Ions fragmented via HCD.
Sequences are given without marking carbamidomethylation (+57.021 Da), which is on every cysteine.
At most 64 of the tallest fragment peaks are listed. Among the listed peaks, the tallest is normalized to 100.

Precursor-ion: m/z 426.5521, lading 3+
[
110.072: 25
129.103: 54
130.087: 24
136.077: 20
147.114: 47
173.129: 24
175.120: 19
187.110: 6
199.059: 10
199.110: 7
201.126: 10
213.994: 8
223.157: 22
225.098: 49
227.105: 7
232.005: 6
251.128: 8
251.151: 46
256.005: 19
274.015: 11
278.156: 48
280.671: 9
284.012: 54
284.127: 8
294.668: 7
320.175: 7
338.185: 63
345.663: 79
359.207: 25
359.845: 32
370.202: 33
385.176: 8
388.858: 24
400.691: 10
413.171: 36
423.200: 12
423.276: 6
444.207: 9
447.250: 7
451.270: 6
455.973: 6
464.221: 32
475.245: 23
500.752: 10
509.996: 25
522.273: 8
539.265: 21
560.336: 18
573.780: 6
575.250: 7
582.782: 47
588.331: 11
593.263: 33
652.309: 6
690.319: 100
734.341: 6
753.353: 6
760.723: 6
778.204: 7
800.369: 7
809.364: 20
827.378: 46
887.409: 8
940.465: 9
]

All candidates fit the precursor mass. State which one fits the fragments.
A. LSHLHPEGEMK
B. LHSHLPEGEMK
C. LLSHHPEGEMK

The answer is A.

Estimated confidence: 0.99
Fragment assignments: H immonium (110.072) | y1-H2O (129.103) | y1-NH3 (130.087) | y1 (147.114) | a2 (173.129) | internal-PE-CO (199.110) | b2 (201.126) | internal-HL-CO (223.157) | internal-SH (225.098) | internal-PE (227.105) | internal-HL (251.151) | y2 (278.156) | internal-PEG (284.127) | b5^2 (294.668) | b3-H2O (320.175) | b3 (338.185) | y6^2 (345.663) | y9^3 (359.845) | y10^3 (388.858) | internal-PEGE (413.171) | a4 (423.276) | b4 (451.270) | y4 (464.221) | internal-SHLH (475.245) | b9^2 (500.752) | y9^2 (539.265) | a5 (560.336) | y10-H2O^2 (573.780) | y5-H2O (575.250) | y10^2 (582.782) | b5 (588.331) | y5 (593.263) | y6 (690.319) | y7-H2O (809.364) | y7 (827.378) | y8 (940.465)